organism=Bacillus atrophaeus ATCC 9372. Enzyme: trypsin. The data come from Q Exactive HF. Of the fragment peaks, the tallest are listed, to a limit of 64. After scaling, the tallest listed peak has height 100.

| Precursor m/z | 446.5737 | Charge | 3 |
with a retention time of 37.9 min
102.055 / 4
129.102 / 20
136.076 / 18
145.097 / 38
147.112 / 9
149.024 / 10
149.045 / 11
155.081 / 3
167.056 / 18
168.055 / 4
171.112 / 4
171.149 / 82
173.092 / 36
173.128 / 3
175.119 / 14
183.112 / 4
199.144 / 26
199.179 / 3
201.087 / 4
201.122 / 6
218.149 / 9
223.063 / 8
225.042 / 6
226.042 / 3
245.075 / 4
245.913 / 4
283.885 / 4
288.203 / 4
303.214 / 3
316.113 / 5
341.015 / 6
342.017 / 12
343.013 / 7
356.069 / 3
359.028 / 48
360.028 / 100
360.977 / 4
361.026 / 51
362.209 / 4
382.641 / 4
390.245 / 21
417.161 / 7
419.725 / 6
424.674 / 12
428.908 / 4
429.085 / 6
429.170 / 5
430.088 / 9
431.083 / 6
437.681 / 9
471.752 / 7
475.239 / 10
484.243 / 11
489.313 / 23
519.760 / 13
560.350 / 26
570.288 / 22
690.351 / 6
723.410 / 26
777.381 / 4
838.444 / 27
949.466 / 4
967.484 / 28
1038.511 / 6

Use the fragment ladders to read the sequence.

The neutral mass is 1336.699 Da for the 3+ precursor at m/z 446.5737.

y series (read from the C-terminus; start 19.018, water plus a proton):
y1 175.119: +156.101 = R
y2 303.214: +128.095 = K
y3 390.245: +87.031 = S
y4 489.313: +99.068 = V
y5 560.350: +71.037 = A
y6 723.410: +163.060 = Y
y7 838.444: +115.034 = D
y8 967.484: +129.040 = E
y9 1038.511: +71.027 = A
Remainder from the last y ion to MH+: 299.20 = an unresolved gap

Putting the steps together: [299.20 Da]AEDYAVSKR. This is not a full sequence.

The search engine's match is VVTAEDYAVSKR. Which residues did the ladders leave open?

- VVT: calculated 299.185, observed 299.20
Total: 1336.699 Da calculated, 1336.699 Da from the precursor.

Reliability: confident, 99%
Fragment matches:
171.15 → a2
145.10 → int TA-CO
173.09 → int TA
967.48 → y8
838.44 → y7
560.35 → y5
723.41 → y6
199.14 → b2
489.31 → y4
570.29 → y10²⁺
390.25 → y3
136.08 → Imm-Y
175.12 → y1
519.76 → y9²⁺
484.24 → y8²⁺
475.24 → y8-H2O²⁺
417.16 → int TAED
1038.51 → y9
201.12 → int VT
419.73 → y7²⁺
316.11 → int AED
362.21 → y6²⁺
102.06 → Imm-E
201.09 → int AE
183.11 → int VT-H2O
171.11 → int AV
245.08 → int ED
949.47 → y8-H2O
303.21 → y2
155.08 → int TA-H2O
173.13 → int VT-CO